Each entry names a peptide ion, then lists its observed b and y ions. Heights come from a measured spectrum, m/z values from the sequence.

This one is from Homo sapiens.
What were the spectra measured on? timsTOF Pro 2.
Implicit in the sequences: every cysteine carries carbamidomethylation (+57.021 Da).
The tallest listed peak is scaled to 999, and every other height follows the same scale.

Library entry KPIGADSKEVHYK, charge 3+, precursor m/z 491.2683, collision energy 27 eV
226.155 (316) b2+
310.176 (344) y2+
339.239 (483) b3+
402.224 (511) y6++
445.740 (999) y7++
447.235 (283) y3+
463.751 (439) b9++
546.303 (377) y4+
567.283 (539) y10++
581.814 (450) b11++
582.325 (372) b6+
623.825 (494) y11++
663.346 (544) b12++
669.357 (422) b7+
672.351 (727) y12++
675.346 (477) y5+
803.441 (932) y6+
1005.500 (300) y8+
1133.559 (239) y10+
1246.643 (255) y11+

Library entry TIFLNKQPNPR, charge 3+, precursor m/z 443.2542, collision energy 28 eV
215.139 (186) b2+
272.172 (244) y2+
370.214 (296) y6++
386.215 (193) y3+
427.236 (398) y7++
483.267 (999) y4+
483.778 (190) y8++
557.312 (363) y9++
611.326 (337) y5+
613.854 (289) y10++
717.429 (193) b6+
739.421 (209) y6+
853.464 (324) y7+
966.548 (164) y8+
1113.616 (29) y9+

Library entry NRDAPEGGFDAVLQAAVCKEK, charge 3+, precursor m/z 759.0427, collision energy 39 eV
386.178 (312) b3+
457.215 (631) b4+
472.715 (659) b9++
523.787 (567) y9++
530.228 (411) b10++
564.281 (418) y4+
565.747 (617) b11++
615.281 (623) b12++
663.349 (446) y5+
683.311 (567) b6+
734.387 (751) y6+
735.852 (376) b14++
740.332 (957) b7+
768.398 (78) y14++
796.909 (255) y15++
797.354 (680) b8+
805.424 (687) y7+
909.956 (531) y17++
933.482 (262) y8+
944.422 (347) b9+
1046.566 (588) y9+
1059.449 (298) b10+
1065.008 (999) b20++
1130.486 (652) b11+
1145.635 (510) y10+
1216.672 (142) y11+
1229.555 (184) b12+
1331.699 (453) y12+
1342.639 (496) b13+

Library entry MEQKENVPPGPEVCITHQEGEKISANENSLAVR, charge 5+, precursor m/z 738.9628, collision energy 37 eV
430.203 (574) b7++
478.729 (561) b8++
517.244 (438) b4+
545.341 (506) y5+
646.286 (55) b5+
659.383 (666) y6+
744.394 (623) y14++
760.329 (290) b6+
788.426 (302) y7+
808.916 (721) y15++
859.398 (999) b7+
872.945 (500) y16++
902.469 (777) y8+
941.474 (351) y17++
956.451 (148) b8+
973.506 (290) y9+
1060.538 (567) y10+
1128.556 (419) y20++
1173.622 (55) y11+
1319.648 (55) y24++

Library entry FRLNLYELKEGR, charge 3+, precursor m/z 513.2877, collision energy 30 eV
245.143 (311) y4++
266.156 (264) b4++
301.685 (182) y5++
304.177 (159) b2+
322.698 (279) b5++
361.183 (184) y3+
447.738 (197) y7++
489.278 (999) y4+
531.304 (142) b4+
602.362 (439) y5+
644.388 (618) b5+
653.861 (281) b10++
731.405 (932) y6+
807.451 (334) b6+
894.468 (157) y7+
936.494 (242) b7+
1049.578 (159) b8+

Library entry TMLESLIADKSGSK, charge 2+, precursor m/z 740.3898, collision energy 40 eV
233.095 (725) b2+
346.180 (637) b3+
378.198 (472) y4+
506.293 (390) y5+
562.254 (329) b5+
621.320 (479) y6+
675.338 (459) b6+
692.357 (999) y7+
788.422 (349) b7+
805.441 (910) y8+
859.459 (212) b8+
918.525 (637) y9+
974.486 (280) b9+
1005.557 (212) y10+
1134.600 (527) y11+
1189.613 (294) b11+
1247.684 (725) y12+

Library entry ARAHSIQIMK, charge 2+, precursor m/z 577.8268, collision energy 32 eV
278.153 (999) y2+
436.242 (516) b4+
523.274 (491) b5+
636.358 (714) b6+
719.412 (396) y6+
764.416 (389) b7+
856.471 (412) y7+
877.500 (698) b8+
927.508 (151) y8+
1008.541 (626) b9+

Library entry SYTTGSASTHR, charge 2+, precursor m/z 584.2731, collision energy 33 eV
251.103 (323) b2+
312.178 (394) y2+
352.150 (292) b3+
500.258 (271) y4+
571.295 (522) y5+
658.327 (164) y6+
715.348 (645) y7+
755.321 (123) b8+
816.396 (999) y8+
917.444 (569) y9+
1080.507 (230) y10+

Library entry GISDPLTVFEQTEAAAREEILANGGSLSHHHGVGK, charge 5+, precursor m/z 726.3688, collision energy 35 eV
360.224 (435) y4+
373.172 (208) b4+
497.283 (729) y5+
558.289 (405) y11++
583.309 (319) b6+
586.800 (638) y12++
679.340 (882) y14++
684.356 (472) b7+
735.882 (999) y15++
771.401 (55) y7+
783.425 (325) b8+
930.493 (300) b9+
1685.842 (55) y32++